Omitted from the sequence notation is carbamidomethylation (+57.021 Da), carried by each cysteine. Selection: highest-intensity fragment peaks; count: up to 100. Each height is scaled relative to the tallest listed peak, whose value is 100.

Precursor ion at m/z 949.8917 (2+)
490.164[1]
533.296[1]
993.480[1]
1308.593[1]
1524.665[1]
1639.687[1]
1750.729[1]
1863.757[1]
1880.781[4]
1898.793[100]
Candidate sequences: {"MQN[Deamidated]DTAEN[Deamidated]ETTEKEEK": "highly likely, 85%", "anything else": "less likely, 15%"}
Modified residues: deamidation on N3 and deamidation on N8 | Share of listed intensity explained: 95% | Backbone bonds with an ion: 6 of 15 | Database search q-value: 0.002 | Source protein: Caldesmon (CALD1, Q05682) | Residues: 137-152 | Organism: Homo sapiens | Neutral mass: 1897.769 Da
Fragment ions:
mz,ion
490.164,b4
533.296,y4
993.480,y8
1308.593,y11
1524.665,y13
1639.687,y14
1750.729,y15-NH3
1898.793,precursor

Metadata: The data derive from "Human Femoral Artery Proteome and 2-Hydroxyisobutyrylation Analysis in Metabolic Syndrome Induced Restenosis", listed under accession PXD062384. Sample organism: Homo sapiens. Peptides were produced with trypsin as the protease. Analysis was carried out on timsTOF Pro. Processing: isotope clusters collapsed and converted to charge 1; other peaks left as measured.